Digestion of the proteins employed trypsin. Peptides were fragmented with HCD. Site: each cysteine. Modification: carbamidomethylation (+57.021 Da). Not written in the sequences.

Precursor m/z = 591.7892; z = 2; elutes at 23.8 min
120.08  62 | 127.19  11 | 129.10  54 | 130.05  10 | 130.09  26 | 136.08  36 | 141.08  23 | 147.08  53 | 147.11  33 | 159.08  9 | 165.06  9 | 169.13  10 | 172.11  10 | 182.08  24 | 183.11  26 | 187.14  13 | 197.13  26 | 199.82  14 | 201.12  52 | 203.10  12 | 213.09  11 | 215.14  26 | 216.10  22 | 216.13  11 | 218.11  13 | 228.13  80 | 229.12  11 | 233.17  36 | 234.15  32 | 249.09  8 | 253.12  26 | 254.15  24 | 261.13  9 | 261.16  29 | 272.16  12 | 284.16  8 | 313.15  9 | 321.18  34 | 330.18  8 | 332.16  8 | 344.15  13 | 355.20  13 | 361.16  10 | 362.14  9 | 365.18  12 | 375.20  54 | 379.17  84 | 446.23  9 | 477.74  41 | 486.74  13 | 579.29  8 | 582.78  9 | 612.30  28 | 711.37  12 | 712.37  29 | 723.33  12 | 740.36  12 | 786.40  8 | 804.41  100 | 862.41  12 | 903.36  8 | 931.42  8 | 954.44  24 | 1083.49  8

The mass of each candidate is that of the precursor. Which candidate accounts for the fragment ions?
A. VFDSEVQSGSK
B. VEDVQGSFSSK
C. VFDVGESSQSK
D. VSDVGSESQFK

Answer: B
How many b and y ions match? 3 for A, 10 for B, 3 for C and 2 for D.

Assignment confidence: very high
Peak labels: 147.11 y1 +K, 234.15 y2 +S, 321.18 y3 +S, 612.30 y6 +GSF, 740.36 y7 +Q, 954.44 y9 +DV, 477.74 y9++, 1083.49 y10 +E, 229.12 b2 +VE, 344.15 b3 +D, 129.10 y1-H2O, 130.09 y1-NH3, 216.13 y2-H2O, 723.33 y7-NH3, 931.42 b9-H2O, 201.12 a2, 582.78 precursor-H2O++, 120.08 F immonium